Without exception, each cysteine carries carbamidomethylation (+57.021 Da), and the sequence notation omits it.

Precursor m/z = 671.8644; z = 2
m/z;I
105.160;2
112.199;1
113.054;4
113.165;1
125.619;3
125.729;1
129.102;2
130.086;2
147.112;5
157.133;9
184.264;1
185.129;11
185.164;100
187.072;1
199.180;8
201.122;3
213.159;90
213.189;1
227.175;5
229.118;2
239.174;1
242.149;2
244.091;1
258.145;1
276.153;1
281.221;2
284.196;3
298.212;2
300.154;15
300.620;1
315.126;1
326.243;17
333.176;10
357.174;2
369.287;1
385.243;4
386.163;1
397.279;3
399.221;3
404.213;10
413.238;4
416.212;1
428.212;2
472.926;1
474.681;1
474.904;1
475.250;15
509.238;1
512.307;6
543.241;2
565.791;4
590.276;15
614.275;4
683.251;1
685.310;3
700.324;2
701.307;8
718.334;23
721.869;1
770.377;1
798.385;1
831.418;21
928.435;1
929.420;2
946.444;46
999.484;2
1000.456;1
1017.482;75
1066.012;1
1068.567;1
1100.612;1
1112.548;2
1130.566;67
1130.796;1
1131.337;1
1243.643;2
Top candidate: VIIADIQDAAGEK
ID confidence: 0.99
Other candidates: none close
Modified residues: none; Elemental formula: C58H99N15O21; Calculated mass: 1341.7140 Da; Mass error: +0.2 ppm; Explained intensity: 91%; Cleavages seen: 12 of 12; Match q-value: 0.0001; Residues whose order the peaks leave open: none
Interpreted peaks: y1 at 147.112 | y2 at 276.153 | y3 at 333.176 | y4 at 404.213 | y5 at 475.250 | y6 at 590.276 | y7 at 718.334 | y8 at 831.418 | y8++ at 416.212 | y9 at 946.444 | y10 at 1017.482 | y11 at 1130.566 | y11++ at 565.791 | y12 at 1243.643 | b2 at 213.159 | b3 at 326.243 | b4 at 397.279 | b5 at 512.307 | y1-H2O at 129.102 | y1-NH3 at 130.086 | y2-H2O at 258.145 | y7-H2O at 700.324 | y7-NH3 at 701.307 | y9-H2O at 928.435 | y9-NH3 at 929.420 | y10-NH3 at 1000.456 | y11-H2O at 1112.548 | a2 at 185.164 | a4 at 369.287 | IA-CO internal at 157.133 | IA internal at 185.129 | AD internal at 187.072 | II-CO internal at 199.180 | DI-CO internal at 201.122 | II internal at 227.175 | DI internal at 229.118 | IQ internal at 242.149 | QD internal at 244.091 | IIA internal at 298.212 | IAD internal at 300.154 | QDA internal at 315.126 | DIQ internal at 357.174 | QDAA internal at 386.163 | IIAD internal at 413.238 | ADIQ internal at 428.212

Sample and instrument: The sample is from Marchantia polymorpha. Sample details: run type: fraction series; material: thallus with rhizoids; pooled conditions: Tak-1, Tak-2, Mpfer-1, Mpmri-1; extract: strong cation exchange fractionation; fraction: SCX fraction 5. Peptides were produced with trypsin as the protease. Instrument used: Q Exactive Plus. Fragmentation used: HCD.